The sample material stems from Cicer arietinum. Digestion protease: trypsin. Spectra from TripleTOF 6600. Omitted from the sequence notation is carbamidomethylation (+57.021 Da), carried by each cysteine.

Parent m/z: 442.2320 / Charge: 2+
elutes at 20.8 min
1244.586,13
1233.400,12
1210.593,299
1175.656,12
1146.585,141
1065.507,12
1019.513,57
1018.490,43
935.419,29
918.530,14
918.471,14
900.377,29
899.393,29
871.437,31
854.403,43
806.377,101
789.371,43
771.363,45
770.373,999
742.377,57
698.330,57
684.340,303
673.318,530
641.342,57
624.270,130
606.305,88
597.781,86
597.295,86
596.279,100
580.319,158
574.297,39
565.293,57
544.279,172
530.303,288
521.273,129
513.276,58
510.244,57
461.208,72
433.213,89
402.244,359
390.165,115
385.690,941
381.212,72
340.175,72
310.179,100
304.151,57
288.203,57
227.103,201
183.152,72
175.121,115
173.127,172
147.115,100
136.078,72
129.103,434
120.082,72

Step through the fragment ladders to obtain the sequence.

The precursor appears at m/z 442.2320 with charge 2+; its neutral mass is 882.449 Da.

y ladder (C-terminus first), start = water + proton (19.018):
y1 147.115: +128.097 = K
y2 310.179: +163.064 = Y
y3 381.212: +71.033 = A
y4 544.279: +163.067 = Y
y5 673.318: +129.039 = E
y6 770.373: +97.055 = P
From the last y ion up to MH+: 113.08 = L/I

Peptide matched to the spectrum: IPEYAYK, computed mass 882.449 Da. The masses do not tell L from I, so that choice is not read from the ladders.

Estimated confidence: firm, 99%
Peak labels:
y_1+: 147.115
y_2+: 310.179
y_3+: 381.212
y_4+: 544.279
y_5+: 673.318
y_6+: 770.373
y_6++: 385.690
b_5+: 574.297
y_1-H2O+: 129.103
a_2+: 183.152
internal PE: 227.103
internal PEY: 390.165
internal PEYA: 461.208
internal PEYAY: 624.270
immonium Y: 136.078